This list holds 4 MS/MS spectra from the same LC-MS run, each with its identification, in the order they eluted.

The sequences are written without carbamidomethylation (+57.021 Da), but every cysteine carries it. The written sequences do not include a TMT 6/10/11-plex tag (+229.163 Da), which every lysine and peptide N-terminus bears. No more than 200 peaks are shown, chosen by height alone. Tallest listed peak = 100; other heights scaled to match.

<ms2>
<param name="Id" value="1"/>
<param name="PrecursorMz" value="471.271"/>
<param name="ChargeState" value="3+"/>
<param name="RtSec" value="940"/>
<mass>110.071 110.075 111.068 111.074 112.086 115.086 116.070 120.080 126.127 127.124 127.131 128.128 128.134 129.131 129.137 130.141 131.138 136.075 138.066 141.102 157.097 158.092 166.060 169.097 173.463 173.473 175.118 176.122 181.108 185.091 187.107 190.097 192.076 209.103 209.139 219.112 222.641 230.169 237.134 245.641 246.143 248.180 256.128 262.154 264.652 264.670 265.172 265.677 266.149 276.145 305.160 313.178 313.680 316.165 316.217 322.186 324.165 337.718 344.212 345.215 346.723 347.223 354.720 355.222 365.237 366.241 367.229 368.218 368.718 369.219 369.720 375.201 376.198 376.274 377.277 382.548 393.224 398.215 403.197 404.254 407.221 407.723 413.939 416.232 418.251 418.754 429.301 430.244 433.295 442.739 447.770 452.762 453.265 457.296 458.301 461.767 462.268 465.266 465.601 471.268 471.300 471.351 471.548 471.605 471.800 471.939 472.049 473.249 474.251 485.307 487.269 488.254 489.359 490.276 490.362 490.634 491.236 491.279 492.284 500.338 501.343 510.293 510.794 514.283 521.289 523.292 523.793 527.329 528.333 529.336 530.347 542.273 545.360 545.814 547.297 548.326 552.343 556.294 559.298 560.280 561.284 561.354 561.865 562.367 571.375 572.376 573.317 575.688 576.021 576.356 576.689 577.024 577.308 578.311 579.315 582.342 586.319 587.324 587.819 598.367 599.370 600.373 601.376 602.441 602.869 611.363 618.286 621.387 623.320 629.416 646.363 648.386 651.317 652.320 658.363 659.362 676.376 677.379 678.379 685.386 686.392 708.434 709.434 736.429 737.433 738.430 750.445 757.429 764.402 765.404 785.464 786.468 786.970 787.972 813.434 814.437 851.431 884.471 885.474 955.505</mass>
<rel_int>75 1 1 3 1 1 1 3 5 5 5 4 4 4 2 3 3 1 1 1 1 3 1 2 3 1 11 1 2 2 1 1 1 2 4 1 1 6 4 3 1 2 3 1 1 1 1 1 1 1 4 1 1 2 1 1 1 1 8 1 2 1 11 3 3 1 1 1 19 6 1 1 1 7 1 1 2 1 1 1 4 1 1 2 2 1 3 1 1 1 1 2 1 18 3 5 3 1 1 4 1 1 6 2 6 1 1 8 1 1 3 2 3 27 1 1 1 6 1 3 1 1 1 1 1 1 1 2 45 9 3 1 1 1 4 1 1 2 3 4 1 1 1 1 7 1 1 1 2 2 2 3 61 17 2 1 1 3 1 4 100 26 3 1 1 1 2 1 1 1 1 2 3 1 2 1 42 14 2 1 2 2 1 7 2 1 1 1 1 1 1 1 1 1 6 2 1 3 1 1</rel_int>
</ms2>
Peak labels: 175.118 [y1 +R], 322.186 [y2 +F], 393.224 [y3 +A], 490.276 [y4 +P], 245.641 [y4++], 577.308 [y5 +S], 676.376 [y6 +V], 813.434 [y7 +H], 407.221 [y7++], 884.471 [y8 +A], 442.739 [y8++], 955.505 [y9 +A], 344.212 [b1 +N], 457.296 [b2 +L], 528.333 [b3 +A], 599.370 [b4 +A], 736.429 [b5 +H], 368.718 [b5++], 418.251 [b6++ +V], 461.767 [b7++ +S], 510.293 [b8++ +P], 545.814 [b9++ +A], 158.092 [y1-NH3], 305.160 [y2-NH3], 376.198 [y3-NH3], 473.249 [y4-NH3], 559.298 [y5-H2O], 560.280 [y5-NH3], 658.363 [y6-H2O], 398.215 [y7-H2O++], 582.342 [b4-NH3], 452.762 [b7-H2O++], 316.217 [a1], 429.301 [a2], 500.338 [a3], 571.375 [a4], 708.434 [a5], 465.266 [p-H2O+++], 471.268 [p+++], 141.102 [int. PA-CO], 157.097 [int. SP-CO], 169.097 [int. PA], 181.108 [int. AH-CO], 185.091 [int. SP], 187.107 [int. VS], 209.103 [int. AH], 209.139 [int. HV-CO], 219.112 [int. AF], 237.134 [int. HV], 256.128 [int. SPA], 316.165 [int. PAF], 324.165 [int. HVS], 403.197 [int. SPAF], 110.071 [H immonium], 112.086 [R-NH3 immonium], 120.080 [F immonium], 230.169 [cleaved tag], 126.127 [reporter], 127.124 [reporter], 127.131 [reporter], 128.128 [reporter], 128.134 [reporter], 129.131 [reporter], 129.137 [reporter], 130.141 [reporter], 131.138 [reporter], 111.074 [H immonium 13C], 176.122 [y1 13C], 246.143 [y4++ 13C], 345.215 [b1 13C], 369.219 [b5++ 13C], 369.720 [b5++ 13C2], 407.723 [y7++ 13C], 418.754 [b6++ 13C], 453.265 [b7-H2O++ 13C], 458.301 [b2 13C], 462.268 [b7++ 13C], 465.601 [p-H2O+++ 13C], 474.251 [y4-NH3 13C], 501.343 [a3 13C], 510.794 [b8++ 13C], 529.336 [b3 13C], 561.284 [y5-NH3 13C], 572.376 [a4 13C], 578.311 [y5 13C], 579.315 [y5 13C2], 600.373 [b4 13C], 601.376 [b4 13C2], 659.362 [y6-H2O 13C], 677.379 [y6 13C], 678.379 [y6 13C2], 709.434 [a5 13C], 737.433 [b5 13C], 738.430 [b5 13C2], 814.437 [y7 13C], 885.474 [y8 13C]
Best hit: NLAAHVSPAFR
Est. probability: 99%
Modifications: only the fixed ones | Formula: C61[13C]4H103N18[15N]O16 | Bonds covered: 10 of 10 | Source protein: 40S ribosomal protein S11-like protein (CTHT_0060290, G0SF00) | Protein positions: 111-121

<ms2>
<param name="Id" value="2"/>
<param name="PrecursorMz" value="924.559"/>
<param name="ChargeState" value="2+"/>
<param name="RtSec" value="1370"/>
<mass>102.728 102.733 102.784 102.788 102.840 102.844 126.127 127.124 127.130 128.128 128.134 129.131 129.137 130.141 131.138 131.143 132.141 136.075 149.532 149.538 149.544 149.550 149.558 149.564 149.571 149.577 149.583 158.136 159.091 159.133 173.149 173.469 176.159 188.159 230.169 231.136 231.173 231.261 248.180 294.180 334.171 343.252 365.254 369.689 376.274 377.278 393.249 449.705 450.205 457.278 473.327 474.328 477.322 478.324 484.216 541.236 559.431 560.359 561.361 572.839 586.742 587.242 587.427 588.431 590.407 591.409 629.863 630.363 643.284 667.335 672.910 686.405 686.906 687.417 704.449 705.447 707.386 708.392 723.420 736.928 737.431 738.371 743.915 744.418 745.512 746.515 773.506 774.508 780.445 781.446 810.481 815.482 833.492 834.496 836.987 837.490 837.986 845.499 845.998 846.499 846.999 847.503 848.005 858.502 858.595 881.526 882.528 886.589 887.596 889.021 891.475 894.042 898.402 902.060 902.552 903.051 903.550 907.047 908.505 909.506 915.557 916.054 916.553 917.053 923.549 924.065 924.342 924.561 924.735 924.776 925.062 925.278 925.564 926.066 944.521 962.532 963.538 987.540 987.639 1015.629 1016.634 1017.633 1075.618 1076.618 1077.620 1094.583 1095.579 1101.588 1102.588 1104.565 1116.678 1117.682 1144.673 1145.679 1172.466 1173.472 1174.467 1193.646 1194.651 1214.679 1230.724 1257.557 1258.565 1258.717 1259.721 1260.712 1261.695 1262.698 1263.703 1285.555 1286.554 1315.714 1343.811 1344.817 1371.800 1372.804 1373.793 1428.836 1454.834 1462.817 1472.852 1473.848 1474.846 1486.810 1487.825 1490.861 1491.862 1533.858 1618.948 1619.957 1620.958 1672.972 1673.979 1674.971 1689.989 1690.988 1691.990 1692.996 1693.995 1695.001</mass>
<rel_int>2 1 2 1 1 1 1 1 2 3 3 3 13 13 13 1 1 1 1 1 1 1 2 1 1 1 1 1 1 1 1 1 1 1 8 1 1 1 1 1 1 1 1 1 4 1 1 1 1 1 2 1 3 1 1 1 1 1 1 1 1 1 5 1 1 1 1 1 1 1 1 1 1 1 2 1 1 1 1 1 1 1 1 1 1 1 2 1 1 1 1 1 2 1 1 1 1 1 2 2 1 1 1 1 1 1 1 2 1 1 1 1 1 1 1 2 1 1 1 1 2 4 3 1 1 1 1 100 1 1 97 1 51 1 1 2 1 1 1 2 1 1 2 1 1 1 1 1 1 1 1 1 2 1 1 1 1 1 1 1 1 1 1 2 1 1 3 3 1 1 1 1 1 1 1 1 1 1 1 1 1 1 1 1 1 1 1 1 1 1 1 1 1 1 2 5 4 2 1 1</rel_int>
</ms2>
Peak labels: 376.274 [y1 +K], 477.322 [y2 +T], 590.407 [y3 +L], 704.449 [y4 +N], 833.492 [y5 +E], 962.532 [y6 +E], 1075.618 [y7 +L], 1261.695 [y8 +W], 587.427 [b1 +K], 773.506 [b2 +W], 886.589 [b3 +L], 1015.629 [b4 +E], 1144.673 [b5 +E], 572.839 [b5++], 1258.717 [b6 +N], 629.863 [b6++], 1371.800 [b7 +L], 686.405 [b7++], 1472.852 [b8 +T], 736.928 [b8++], 687.417 [y4-NH3], 815.482 [y5-H2O], 944.521 [y6-H2O], 1454.834 [b8-H2O], 559.431 [a1], 745.512 [a2], 858.595 [a3], 987.639 [a4], 1116.678 [a5], 1230.724 [a6], 1343.811 [a7], 915.557 [p-H2O++], 916.054 [p-NH3++], 924.561 [p++], 159.091 [W immonium], 230.169 [cleaved tag], 126.127 [reporter], 127.124 [reporter], 127.130 [reporter], 128.128 [reporter], 128.134 [reporter], 129.131 [reporter], 129.137 [reporter], 130.141 [reporter], 131.138 [reporter], 131.143 [reporter], 132.141 [reporter 13C], 231.173 [cleaved tag 13C], 377.278 [y1 13C], 478.324 [y2 13C], 588.431 [b1 13C], 591.409 [y3 13C], 630.363 [b6++ 13C], 686.906 [b7++ 13C], 705.447 [y4 13C], 737.431 [b8++ 13C], 746.515 [a2 13C], 774.508 [b2 13C], 834.496 [y5 13C], 887.596 [b3 13C], 916.553 [p-NH3++ 13C], 917.053 [p-NH3++ 13C2], 925.062 [p++ 13C], 925.564 [p++ 13C2], 926.066 [p++ 13C3], 963.538 [y6 13C], 1016.634 [b4 13C], 1017.633 [b4 13C2], 1076.618 [y7 13C], 1077.620 [y7 13C2], 1117.682 [a5 13C], 1145.679 [b5 13C], 1259.721 [b6 13C], 1262.698 [y8 13C], 1263.703 [y8 13C2], 1344.817 [a7 13C], 1372.804 [b7 13C], 1473.848 [b8 13C], 1474.846 [b8 13C2]
Best hit: KWLEENLTK
Est. probability: 99%
Modifications: only the fixed ones | Formula: C77[13C]12H145N16[15N]3O22 | Bonds covered: 8 of 8 | Source protein: Putative chaperone binding protein (CTHT_0043630, G0S8W2) | Protein positions: 22-30

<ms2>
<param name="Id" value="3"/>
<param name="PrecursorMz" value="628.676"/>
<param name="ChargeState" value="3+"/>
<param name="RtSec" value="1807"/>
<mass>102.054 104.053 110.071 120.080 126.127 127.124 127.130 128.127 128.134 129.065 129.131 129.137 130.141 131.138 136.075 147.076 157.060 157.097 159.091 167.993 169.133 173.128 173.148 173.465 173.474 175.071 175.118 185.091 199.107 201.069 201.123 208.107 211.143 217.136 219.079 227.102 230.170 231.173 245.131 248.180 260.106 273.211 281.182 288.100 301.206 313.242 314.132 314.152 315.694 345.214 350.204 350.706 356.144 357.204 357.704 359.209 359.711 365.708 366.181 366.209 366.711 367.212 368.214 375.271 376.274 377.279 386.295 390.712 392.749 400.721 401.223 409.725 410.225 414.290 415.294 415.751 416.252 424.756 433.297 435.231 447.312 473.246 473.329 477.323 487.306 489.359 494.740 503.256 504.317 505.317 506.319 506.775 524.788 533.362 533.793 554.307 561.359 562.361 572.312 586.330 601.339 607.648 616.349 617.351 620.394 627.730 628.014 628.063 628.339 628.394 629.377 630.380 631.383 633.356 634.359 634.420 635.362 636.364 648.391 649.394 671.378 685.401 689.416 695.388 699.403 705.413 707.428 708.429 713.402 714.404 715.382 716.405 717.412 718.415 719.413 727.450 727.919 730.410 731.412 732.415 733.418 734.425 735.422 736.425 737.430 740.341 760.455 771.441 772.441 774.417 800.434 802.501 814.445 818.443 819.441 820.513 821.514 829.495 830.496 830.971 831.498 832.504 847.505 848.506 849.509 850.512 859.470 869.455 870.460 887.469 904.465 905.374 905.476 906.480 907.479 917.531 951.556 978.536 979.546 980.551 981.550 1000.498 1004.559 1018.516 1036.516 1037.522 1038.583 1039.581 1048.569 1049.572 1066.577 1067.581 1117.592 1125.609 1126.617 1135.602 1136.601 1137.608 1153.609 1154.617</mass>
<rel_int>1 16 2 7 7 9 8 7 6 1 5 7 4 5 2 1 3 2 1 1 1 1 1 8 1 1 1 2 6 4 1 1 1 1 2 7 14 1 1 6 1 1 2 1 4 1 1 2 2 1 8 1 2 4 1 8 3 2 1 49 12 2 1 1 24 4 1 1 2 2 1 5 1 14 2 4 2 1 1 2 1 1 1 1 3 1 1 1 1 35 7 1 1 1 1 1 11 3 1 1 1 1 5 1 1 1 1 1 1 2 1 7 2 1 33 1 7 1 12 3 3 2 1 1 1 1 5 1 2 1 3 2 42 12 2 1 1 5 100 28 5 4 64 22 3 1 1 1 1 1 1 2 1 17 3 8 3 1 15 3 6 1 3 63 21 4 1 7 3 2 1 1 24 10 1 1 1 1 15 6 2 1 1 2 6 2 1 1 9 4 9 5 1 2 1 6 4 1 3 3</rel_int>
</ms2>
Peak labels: 376.274 [y1 +K], 505.317 [y2 +E], 634.359 [y3 +E], 731.412 [y4 +P], 366.209 [y4++], 818.443 [y5 +S], 409.725 [y5++], 905.476 [y6 +S], 1036.516 [y7 +M], 301.206 [b1 +A], 414.290 [b2 +I], 561.359 [b3 +F], 648.391 [b4 +S], 735.422 [b5 +S], 848.506 [b6 +L], 979.546 [b7 +M], 1066.577 [b8 +S], 1153.609 [b9 +S], 487.306 [y2-H2O], 616.349 [y3-H2O], 713.402 [y4-H2O], 357.204 [y4-H2O++], 800.434 [y5-H2O], 400.721 [y5-H2O++], 887.469 [y6-H2O], 630.380 [b4-H2O], 717.412 [b5-H2O], 830.496 [b6-H2O], 1048.569 [b8-H2O], 1135.602 [b9-H2O], 273.211 [a1], 386.295 [a2], 533.362 [a3], 620.394 [a4], 707.428 [a5], 820.513 [a6], 951.556 [a7], 1038.583 [a8], 1125.609 [a9], 147.076 [int. SS-CO], 157.060 [int. SS-H2O], 157.097 [int. SP-CO], 173.128 [int. SL-CO], 175.071 [int. SS], 185.091 [int. SP], 199.107 [int. PE-CO], 201.069 [int. MS-H2O], 201.123 [int. SL], 217.136 [int. LM-CO], 219.079 [int. MS], 227.102 [int. PE], 245.131 [int. LM], 314.132 [int. SPE], 356.144 [int. PEE], 102.054 [E immonium], 104.053 [M immonium], 120.080 [F immonium], 230.170 [cleaved tag], 126.127 [reporter], 127.124 [reporter], 127.130 [reporter], 128.127 [reporter], 128.134 [reporter], 129.131 [reporter], 129.137 [reporter], 130.141 [reporter], 131.138 [reporter], 231.173 [cleaved tag 13C], 357.704 [y4-H2O++ 13C], 366.711 [y4++ 13C], 367.212 [y4++ 13C2], 377.279 [y1 13C], 401.223 [y5-H2O++ 13C], 410.225 [y5++ 13C], 415.294 [b2 13C], 506.319 [y2 13C], 562.361 [b3 13C], 617.351 [y3-H2O 13C], 631.383 [b4-H2O 13C], 635.362 [y3 13C], 636.364 [y3 13C2], 649.394 [b4 13C], 708.429 [a5 13C], 714.404 [y4-H2O 13C], 718.415 [b5-H2O 13C], 719.413 [b5-H2O 13C2], 732.415 [y4 13C], 733.418 [y4 13C2], 734.425 [y4 13C3], 736.425 [b5 13C], 737.430 [b5 13C2], 819.441 [y5 13C], 821.514 [a6 13C], 831.498 [b6-H2O 13C], 832.504 [b6-H2O 13C2], 849.509 [b6 13C], 850.512 [b6 13C2], 906.480 [y6 13C], 907.479 [y6 13C2], 980.551 [b7 13C], 981.550 [b7 13C2], 1037.522 [y7 13C], 1039.581 [a8 13C], 1049.572 [b8-H2O 13C], 1067.581 [b8 13C], 1126.617 [a9 13C], 1136.601 [b9-H2O 13C], 1137.608 [b9-H2O 13C2], 1154.617 [b9 13C]
Best hit: AIFSSLMSSPEEK
Est. probability: 99%
Modifications: only the fixed ones | Formula: C78[13C]8H140N16[15N]2O26S | Bonds covered: 12 of 12 | Source protein: Mannose-6-phosphate isomerase (CTHT_0040500, G0SA00) | Protein positions: 200-212

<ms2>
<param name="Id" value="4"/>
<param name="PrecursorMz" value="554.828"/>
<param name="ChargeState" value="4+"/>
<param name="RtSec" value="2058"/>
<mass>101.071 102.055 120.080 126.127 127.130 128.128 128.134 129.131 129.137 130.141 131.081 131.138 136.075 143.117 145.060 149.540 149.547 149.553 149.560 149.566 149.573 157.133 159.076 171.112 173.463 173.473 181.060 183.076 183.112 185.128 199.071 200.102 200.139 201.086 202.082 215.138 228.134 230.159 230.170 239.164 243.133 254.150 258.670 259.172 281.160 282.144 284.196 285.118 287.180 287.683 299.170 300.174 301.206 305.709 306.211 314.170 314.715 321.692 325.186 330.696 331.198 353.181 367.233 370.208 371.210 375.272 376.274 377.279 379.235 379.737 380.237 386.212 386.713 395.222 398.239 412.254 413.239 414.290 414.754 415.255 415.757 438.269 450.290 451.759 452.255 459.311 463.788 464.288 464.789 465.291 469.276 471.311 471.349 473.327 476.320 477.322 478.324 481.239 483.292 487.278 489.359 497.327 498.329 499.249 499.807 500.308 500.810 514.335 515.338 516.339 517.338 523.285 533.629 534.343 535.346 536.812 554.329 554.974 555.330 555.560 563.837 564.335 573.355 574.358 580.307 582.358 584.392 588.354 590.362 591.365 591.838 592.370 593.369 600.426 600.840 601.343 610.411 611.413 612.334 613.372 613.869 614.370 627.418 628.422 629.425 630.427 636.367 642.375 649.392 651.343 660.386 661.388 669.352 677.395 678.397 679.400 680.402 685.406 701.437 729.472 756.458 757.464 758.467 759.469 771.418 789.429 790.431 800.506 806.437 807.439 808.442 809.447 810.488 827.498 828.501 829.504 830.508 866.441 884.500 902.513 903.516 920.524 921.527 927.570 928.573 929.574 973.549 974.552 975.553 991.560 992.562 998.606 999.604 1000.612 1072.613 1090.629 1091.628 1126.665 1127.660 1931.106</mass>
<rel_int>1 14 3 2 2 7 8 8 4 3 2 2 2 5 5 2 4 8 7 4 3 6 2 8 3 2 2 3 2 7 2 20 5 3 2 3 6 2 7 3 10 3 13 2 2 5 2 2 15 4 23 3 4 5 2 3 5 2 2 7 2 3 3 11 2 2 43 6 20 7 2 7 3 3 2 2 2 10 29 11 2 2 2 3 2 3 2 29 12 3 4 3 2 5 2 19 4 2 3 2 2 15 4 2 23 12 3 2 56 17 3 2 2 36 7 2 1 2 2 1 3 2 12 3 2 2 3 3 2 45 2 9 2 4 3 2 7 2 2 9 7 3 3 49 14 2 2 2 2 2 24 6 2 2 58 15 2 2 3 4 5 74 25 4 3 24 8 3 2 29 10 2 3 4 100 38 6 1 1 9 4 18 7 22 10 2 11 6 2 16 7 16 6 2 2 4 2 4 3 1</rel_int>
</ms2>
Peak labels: 376.274 [y1 +K], 477.322 [y2 +T], 239.164 [y2++], 534.343 [y3 +G], 591.365 [y4 +G], 678.397 [y5 +S], 807.439 [y6 +E], 920.524 [y7 +L], 991.560 [y8 +A], 1090.629 [y9 +V], 301.206 [b1 +A], 414.290 [b2 +I], 515.338 [b3 +T], 628.422 [b4 +I], 757.464 [b5 +E], 828.501 [b6 +A], 927.570 [b7 +V], 998.606 [b8 +A], 1126.665 [b9 +Q], 459.311 [y2-H2O], 230.159 [y2-H2O++], 258.670 [y3-H2O++], 573.355 [y4-H2O], 287.180 [y4-H2O++], 660.386 [y5-H2O], 330.696 [y5-H2O++], 789.429 [y6-H2O], 395.222 [y6-H2O++], 902.513 [y7-H2O], 451.759 [y7-H2O++], 452.255 [y7-NH3++], 973.549 [y8-H2O], 487.278 [y8-H2O++], 1072.613 [y9-H2O], 536.812 [y9-H2O++], 600.840 [y10-H2O++], 497.327 [b3-H2O], 610.411 [b4-H2O], 810.488 [b6-H2O], 600.426 [a4], 729.472 [a5], 800.506 [a6], 131.081 [int. GT-CO], 143.117 [int. AV-CO], 145.060 [int. SG], 157.133 [int. AL-CO], 159.076 [int. GT], 171.112 [int. AV], 183.076 [int. EA-H2O], 185.128 [int. AL], 200.102 [int. AQ], 200.139 [int. QV-CO], 201.086 [int. EA], 202.082 [int. SGG], 215.138 [int. IT], 228.134 [int. QV], 243.133 [int. IE], 284.196 [int. VAL], 299.170 [int. VAQ], 314.170 [int. IEA], 370.208 [int. AVAQ], 398.239 [int. VAQV], 412.254 [int. QVAL], 413.239 [int. IEAV], 101.071 [Q immonium], 102.055 [E immonium], 230.170 [cleaved tag], 126.127 [reporter], 127.130 [reporter], 128.128 [reporter], 128.134 [reporter], 129.131 [reporter], 129.137 [reporter], 130.141 [reporter], 131.138 [reporter], 259.172 [y3-H2O++ 13C], 287.683 [y4-H2O++ 13C], 300.174 [int. VAQ 13C], 331.198 [y5-H2O++ 13C], 371.210 [int. AVAQ 13C], 377.279 [y1 13C], 478.324 [y2 13C], 498.329 [b3-H2O 13C], 516.339 [b3 13C], 517.338 [b3 13C2], 535.346 [y3 13C], 574.358 [y4-H2O 13C], 592.370 [y4 13C], 593.369 [y4 13C2], 601.343 [y10-H2O++ 13C], 611.413 [b4-H2O 13C], 629.425 [b4 13C], 630.427 [b4 13C2], 661.388 [y5-H2O 13C], 679.400 [y5 13C], 680.402 [y5 13C2], 758.467 [b5 13C], 759.469 [b5 13C2], 790.431 [y6-H2O 13C], 808.442 [y6 13C], 809.447 [y6 13C2], 829.504 [b6 13C], 830.508 [b6 13C2], 903.516 [y7-H2O 13C], 921.527 [y7 13C], 928.573 [b7 13C], 929.574 [b7 13C2], 974.552 [y8-H2O 13C], 975.553 [y8-H2O 13C2], 992.562 [y8 13C], 999.604 [b8 13C], 1000.612 [b8 13C2], 1091.628 [y9 13C], 1127.660 [b9 13C]
Best hit: AITIEAVAQVALESGGTK
Est. probability: 99%
Modifications: only the fixed ones | Formula: C92[13C]8H172N22[15N]2O31 | Bonds covered: 17 of 17 | Source protein: Hydrolase-like protein (CTHT_0049390, G0SB94) | Protein positions: 245-262

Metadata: The biological material was derived from Thermochaetoides thermophila. Experimental condition: strain: CGMCC 3.17990; material: mycelium; medium: CCM medium; time: 3 days growth; temperature: 30, 50 and 55 °C mixed in one TMT set; fraction: 12. Digestion enzyme: trypsin. The instrument was Q Exactive Plus, and the fragmentation method was HCD.